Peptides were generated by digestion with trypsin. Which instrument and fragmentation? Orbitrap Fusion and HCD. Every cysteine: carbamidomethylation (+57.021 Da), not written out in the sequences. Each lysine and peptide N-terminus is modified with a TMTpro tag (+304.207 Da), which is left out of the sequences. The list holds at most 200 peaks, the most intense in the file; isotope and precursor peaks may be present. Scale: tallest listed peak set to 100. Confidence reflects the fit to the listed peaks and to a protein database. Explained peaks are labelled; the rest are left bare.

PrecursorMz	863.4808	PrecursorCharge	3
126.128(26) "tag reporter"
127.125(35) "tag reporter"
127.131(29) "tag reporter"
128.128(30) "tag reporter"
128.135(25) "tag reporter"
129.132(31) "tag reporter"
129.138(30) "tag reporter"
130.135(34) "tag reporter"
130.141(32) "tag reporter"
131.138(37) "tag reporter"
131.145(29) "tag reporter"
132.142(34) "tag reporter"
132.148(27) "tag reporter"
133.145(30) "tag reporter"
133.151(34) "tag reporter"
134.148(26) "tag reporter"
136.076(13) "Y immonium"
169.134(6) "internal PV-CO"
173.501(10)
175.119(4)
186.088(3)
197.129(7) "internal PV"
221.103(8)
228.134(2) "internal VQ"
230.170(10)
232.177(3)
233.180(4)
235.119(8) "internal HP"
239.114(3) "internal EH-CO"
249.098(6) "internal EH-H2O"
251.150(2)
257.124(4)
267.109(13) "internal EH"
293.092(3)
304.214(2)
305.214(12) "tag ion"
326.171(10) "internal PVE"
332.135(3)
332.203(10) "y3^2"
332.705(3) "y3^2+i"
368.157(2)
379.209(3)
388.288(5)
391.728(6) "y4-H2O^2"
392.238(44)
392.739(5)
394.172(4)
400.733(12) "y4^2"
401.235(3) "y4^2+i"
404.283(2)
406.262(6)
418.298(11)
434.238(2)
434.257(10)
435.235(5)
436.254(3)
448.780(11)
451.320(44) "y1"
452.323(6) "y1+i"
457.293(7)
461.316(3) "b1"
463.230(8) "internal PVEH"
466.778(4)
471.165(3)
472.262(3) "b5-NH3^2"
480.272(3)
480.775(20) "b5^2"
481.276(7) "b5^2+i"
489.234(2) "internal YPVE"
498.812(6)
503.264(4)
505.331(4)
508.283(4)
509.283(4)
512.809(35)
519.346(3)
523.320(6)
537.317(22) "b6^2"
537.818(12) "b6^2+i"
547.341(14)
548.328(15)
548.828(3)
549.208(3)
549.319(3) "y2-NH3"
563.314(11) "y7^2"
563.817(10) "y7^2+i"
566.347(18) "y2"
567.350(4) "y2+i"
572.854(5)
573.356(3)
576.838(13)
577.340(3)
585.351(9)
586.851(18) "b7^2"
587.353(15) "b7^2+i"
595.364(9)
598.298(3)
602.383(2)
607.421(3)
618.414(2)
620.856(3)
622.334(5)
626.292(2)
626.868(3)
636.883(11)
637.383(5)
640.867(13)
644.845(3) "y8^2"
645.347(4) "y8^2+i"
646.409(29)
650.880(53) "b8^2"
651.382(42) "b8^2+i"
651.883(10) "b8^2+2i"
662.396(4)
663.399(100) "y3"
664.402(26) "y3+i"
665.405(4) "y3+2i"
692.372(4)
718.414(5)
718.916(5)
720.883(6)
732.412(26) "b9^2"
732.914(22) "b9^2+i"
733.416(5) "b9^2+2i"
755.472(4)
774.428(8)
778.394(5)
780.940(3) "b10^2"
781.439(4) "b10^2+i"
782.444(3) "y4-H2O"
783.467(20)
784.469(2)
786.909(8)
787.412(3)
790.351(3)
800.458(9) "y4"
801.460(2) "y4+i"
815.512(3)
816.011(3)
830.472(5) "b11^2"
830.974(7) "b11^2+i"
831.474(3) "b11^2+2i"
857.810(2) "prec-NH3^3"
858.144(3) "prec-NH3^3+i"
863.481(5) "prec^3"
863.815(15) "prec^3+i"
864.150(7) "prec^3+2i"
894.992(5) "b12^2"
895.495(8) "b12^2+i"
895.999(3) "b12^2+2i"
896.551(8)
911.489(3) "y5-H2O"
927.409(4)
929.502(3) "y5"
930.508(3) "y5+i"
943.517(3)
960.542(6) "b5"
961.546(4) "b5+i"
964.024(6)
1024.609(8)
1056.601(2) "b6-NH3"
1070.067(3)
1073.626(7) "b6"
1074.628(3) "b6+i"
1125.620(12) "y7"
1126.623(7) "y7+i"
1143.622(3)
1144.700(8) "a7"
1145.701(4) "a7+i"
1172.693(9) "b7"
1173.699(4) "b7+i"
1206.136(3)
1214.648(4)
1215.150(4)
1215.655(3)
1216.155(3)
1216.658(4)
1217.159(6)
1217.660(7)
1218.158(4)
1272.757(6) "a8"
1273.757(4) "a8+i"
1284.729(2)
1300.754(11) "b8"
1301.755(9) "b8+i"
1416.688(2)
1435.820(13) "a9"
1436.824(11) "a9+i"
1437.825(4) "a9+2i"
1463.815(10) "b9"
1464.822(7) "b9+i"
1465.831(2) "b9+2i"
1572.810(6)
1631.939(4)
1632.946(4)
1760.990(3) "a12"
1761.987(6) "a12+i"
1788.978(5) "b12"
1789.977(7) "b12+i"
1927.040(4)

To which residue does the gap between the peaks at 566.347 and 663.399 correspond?
The two peaks differ by 97.052; this matches proline (P), residue mass 97.053.

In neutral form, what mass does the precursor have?
Result 2587.421 Da; calc: (m/z − 1.00728) × 3.

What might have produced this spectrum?
RELQELVQYPVEHPDK (95%)

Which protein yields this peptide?
Transitional endoplasmic reticulum ATPase (Vcp, P46462), residues 487 to 502.